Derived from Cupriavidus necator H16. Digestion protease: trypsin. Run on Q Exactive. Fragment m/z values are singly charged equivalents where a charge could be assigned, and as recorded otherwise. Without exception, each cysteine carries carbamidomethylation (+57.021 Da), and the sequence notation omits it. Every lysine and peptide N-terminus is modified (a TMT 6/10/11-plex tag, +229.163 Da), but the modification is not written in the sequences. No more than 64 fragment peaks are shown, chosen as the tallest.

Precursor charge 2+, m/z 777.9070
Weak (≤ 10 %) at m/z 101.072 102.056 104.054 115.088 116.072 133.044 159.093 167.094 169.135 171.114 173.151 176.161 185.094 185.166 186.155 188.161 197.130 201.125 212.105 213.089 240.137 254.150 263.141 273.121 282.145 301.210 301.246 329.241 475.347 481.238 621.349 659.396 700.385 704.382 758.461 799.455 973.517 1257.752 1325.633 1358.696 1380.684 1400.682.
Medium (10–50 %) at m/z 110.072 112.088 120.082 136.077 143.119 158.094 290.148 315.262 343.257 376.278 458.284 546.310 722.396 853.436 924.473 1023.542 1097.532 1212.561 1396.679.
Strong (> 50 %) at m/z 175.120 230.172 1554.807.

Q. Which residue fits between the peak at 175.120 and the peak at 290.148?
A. The residue mass of aspartate (D) is 115.027, which matches the gap of 115.028.

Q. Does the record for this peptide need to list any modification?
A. None to report.

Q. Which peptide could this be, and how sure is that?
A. LDYTMAVIEDR
Match probability: 99%
Lower-ranked matches: n/a

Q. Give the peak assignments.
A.
102.056  E immonium
104.054  M immonium
112.088  R-NH3 immonium
136.077  Y immonium
158.094  y1-NH3
175.120  y1
230.172  whole tag
273.121  y2-NH3
290.148  y2
315.262  a1
343.257  b1
458.284  b2
621.349  b3
704.382  b4-H2O
722.396  b4
853.436  b5
924.473  b6
1023.542  b7
1097.532  y9
1212.561  y10
1380.684  b10
1554.807  p

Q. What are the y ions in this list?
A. y1, y2, y9 and y10.

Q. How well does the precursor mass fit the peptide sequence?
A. The calculated value is m/z 777.9054, and the resulting error is +2.1 ppm.

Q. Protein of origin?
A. Membrane protein (H16_A0993, Q0KCY5), residues 99 to 109.

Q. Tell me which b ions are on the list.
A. b1, b2, b3, b4, b5, b6, b7 and b10.